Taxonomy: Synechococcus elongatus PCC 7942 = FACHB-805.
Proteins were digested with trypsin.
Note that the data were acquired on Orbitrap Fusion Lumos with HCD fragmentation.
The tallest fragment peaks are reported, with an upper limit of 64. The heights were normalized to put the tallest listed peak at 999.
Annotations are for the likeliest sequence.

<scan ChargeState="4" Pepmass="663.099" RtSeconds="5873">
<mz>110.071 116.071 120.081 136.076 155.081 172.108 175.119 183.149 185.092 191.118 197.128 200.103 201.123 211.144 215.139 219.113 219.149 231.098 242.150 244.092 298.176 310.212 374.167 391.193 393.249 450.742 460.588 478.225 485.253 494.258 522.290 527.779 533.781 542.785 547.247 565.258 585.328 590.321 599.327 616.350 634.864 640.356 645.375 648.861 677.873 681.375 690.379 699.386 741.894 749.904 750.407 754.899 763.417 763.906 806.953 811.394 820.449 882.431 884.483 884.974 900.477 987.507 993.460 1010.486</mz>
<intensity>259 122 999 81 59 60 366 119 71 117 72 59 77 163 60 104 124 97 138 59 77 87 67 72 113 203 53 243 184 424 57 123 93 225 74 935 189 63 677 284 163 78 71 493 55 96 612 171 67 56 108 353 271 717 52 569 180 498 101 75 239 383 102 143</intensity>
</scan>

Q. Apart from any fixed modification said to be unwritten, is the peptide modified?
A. Yes, namely a TMT 6/10/11-plex tag on the N-terminus.

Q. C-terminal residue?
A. R, arginine.

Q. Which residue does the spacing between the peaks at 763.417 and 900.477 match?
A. The gap equals 137.060 and corresponds to histidine (H), which has a residue mass of 137.059.

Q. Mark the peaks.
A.
- Imm-H, 110.071
- Imm-F, 120.081
- QA-CO internal, 172.108
- y1, 175.119
- PL-CO internal, 183.149
- SP internal, 185.092
- AF-CO internal, 191.118
- QA internal, 200.103
- VT internal, 201.123
- PL internal, 211.144
- AF internal, 219.113
- TE internal, 231.098
- LQ internal, 242.150
- SPL internal, 298.176
- PLV internal, 310.212
- y3-NH3, 374.167
- y3, 391.193
- b6^2+, 450.742
- y4, 478.225
- b7-H2O^2+, 485.253
- b7^2+, 494.258
- b8-H2O^2+, 533.781
- b8^2+, 542.785
- y5-H2O, 547.247
- y5, 565.258
- b9-H2O^2+, 590.321
- b9^2+, 599.327
- b4, 616.350
- b10^2+, 648.861
- b11-H2O^2+, 690.379
- b11^2+, 699.386
- b12-H2O^2+, 754.899
- b5, 763.417
- b12^2+, 763.906
- y7, 811.394
- b13^2+, 820.449
- y8, 882.431
- b14^2+, 884.483
- b14^2+ isotope, 884.974
- b6, 900.477
- b7, 987.507
- y9-NH3, 993.460
- y9, 1010.486

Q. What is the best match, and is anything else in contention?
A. [+229.1629]-LSADFHSPLVTELQAFVSSSER (prob. 99%)

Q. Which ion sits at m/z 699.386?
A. m/z 699.386: b11^2+, the first 11 residues (LSADFHSPLVT), charge 2+.